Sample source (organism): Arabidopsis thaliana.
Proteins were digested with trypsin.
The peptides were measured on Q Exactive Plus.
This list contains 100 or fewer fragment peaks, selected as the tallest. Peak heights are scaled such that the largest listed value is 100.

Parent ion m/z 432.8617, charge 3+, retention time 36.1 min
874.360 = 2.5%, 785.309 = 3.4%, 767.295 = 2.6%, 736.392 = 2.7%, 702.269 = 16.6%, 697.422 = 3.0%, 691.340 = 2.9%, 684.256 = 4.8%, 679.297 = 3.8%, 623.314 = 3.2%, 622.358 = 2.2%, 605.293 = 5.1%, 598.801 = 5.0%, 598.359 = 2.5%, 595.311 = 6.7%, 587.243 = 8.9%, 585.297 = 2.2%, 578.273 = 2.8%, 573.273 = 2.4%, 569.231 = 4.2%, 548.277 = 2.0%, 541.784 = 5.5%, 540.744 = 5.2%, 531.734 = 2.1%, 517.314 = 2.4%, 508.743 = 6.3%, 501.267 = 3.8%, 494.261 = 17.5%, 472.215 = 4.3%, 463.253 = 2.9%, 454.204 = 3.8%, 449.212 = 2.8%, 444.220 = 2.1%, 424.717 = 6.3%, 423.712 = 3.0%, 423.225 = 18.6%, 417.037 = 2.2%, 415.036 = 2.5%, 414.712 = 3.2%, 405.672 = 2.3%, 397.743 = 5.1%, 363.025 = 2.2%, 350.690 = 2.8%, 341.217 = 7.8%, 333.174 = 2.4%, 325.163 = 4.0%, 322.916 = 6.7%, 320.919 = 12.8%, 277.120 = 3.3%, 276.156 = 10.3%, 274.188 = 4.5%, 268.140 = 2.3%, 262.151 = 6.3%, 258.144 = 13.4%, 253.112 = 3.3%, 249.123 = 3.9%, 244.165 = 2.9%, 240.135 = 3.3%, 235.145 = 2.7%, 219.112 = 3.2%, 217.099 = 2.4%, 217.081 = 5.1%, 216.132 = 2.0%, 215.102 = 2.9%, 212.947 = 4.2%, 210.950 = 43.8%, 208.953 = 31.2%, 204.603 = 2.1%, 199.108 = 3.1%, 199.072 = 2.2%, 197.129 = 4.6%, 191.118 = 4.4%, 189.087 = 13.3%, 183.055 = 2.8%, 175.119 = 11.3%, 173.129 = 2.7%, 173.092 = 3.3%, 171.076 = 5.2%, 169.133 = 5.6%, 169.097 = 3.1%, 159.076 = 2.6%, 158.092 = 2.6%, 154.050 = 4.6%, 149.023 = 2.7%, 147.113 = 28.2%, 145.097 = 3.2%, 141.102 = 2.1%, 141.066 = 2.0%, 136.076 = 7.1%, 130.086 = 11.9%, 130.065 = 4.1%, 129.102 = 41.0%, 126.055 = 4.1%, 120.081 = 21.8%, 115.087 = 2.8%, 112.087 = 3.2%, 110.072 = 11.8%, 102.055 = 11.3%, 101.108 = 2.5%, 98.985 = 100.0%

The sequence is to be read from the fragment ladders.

The uncharged mass of the precursor at m/z 432.8617 (3+) is 1295.563 Da.

y ions: C-terminus first, starting mass water plus a proton (19.018):
y1 147.113: +128.095 = K
y2 276.156: +129.043 = E
y3 423.225: +147.069 = F
y4 494.261: +71.036 = A
y5 595.311: +101.050 = T
From the final y ion to the full peptide (MH+): 701.26 = a gap of unknown composition

Beginning at a proton (1.007), read the b ions from the N-terminus:
b 472.215: +471.208 = a gap of unknown composition
b 587.243: +115.028 = D
b 702.269: +115.026 = D
b 874.360: +172.091 = a gap that fits A + T (order open)
What is left from the last b ion to MH+ less water: 404.20 = a gap of unknown composition

Result: {471.208}DDTAFEK, incomplete where a mass is shown.

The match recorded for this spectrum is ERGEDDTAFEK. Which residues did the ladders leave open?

- ERGE: calculated 471.208, observed 471.208
Calculated mass 1295.563 Da; observed 1295.563 Da.

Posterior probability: 99%
Fragment ions: 101.11 (imm(K)); 102.06 (a(1)); 112.09 (imm(R-NH3)); 120.08 (imm(F)); 129.10 (y(1)-H2O); 130.09 (y(1)-NH3); 147.11 (y(1)); 258.14 (y(2)-H2O); 268.14 (b(2)-H2O); 276.16 (y(2)); 325.16 (b(3)-H2O); 423.23 (y(3)); 444.22 (a(4)); 454.20 (b(4)-H2O); 472.22 (b(4)); 494.26 (y(4)); 569.23 (b(5)-H2O); 587.24 (b(5)); 595.31 (y(5)); 684.26 (b(6)-H2O); 702.27 (b(6)); 785.31 (b(7)-H2O); 874.36 (b(8))
Probably co-isolated: SKVDAPVEKPPK, 3+, precursor 432.25. Ions: 216.13 (b(2)); 244.17 (y(2)); 341.22 (y(3)); 501.27 (b(5)); 598.36 (y(5)); 697.42 (y(6))